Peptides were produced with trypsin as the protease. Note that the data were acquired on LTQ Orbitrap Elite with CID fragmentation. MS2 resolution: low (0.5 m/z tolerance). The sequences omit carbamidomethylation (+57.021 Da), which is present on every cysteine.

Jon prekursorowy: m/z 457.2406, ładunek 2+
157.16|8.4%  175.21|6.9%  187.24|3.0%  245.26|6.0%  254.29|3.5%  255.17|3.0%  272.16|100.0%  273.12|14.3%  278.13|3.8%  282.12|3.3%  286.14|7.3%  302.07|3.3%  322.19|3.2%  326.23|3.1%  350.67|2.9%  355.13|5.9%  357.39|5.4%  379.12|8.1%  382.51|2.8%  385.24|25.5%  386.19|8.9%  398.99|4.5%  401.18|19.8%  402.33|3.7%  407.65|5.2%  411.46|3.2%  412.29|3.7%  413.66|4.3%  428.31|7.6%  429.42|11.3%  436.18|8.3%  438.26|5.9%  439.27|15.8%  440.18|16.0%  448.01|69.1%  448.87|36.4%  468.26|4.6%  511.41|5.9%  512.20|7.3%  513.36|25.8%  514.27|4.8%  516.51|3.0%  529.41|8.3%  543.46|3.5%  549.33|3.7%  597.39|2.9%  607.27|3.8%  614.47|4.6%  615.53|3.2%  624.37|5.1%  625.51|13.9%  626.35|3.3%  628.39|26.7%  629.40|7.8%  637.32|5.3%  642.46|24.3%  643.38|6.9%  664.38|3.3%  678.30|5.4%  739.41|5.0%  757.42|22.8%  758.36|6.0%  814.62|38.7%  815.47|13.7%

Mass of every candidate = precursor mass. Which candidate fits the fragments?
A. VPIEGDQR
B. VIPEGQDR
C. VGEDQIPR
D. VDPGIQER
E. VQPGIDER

Choose C, VGEDQIPR. Ion matches (b and y): 5 for A, 7 for B, 15 for C, 7 for D and 5 for E.

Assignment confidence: high, 99%
Fragment ions: b2+ 157.16; y1+ 175.21; y2-H2O+ 254.29; y2+ 272.16; b3+ 286.14; y3+ 385.24; y3+ isotope 386.19; b4+ 401.18; b4+ isotope 402.33; precursor-H2O++ 448.01; b5-NH3+ 512.20; y4+ 513.36; y4+ isotope 514.27; b6-H2O+ 624.37; y5+ 628.39; y5+ isotope 629.40; b6+ 642.46; b6+ isotope 643.38; y6+ 757.42; y6+ isotope 758.36; y7+ 814.62; y7+ isotope 815.47